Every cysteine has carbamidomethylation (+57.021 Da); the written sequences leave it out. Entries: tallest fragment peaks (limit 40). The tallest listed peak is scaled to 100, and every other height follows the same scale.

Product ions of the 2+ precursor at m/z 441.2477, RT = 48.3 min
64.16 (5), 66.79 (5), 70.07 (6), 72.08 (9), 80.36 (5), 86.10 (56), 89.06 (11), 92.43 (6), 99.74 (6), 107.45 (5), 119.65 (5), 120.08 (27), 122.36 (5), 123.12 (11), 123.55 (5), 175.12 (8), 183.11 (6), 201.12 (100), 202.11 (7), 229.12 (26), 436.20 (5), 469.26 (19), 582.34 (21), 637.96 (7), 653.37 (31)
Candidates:
1. DLALFFR | 99%
PTMs: none | Calculated mass: 880.4807 Da | Share of listed intensity explained: 73% | Cleavages seen: 4 of 6 | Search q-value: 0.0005 | Measured neutral mass: 880.481 Da | Residues whose order the peaks leave open: D1-L2
Annotated peaks: 86.10 is Imm-L/I | 120.08 is Imm-F | 175.12 is y1 | 201.12 is a2 | 229.12 is b2 | 469.26 is y3 | 582.34 is y4 | 653.37 is y5

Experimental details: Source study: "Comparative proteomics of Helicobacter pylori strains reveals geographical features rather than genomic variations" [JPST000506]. Cleavage enzyme: trypsin.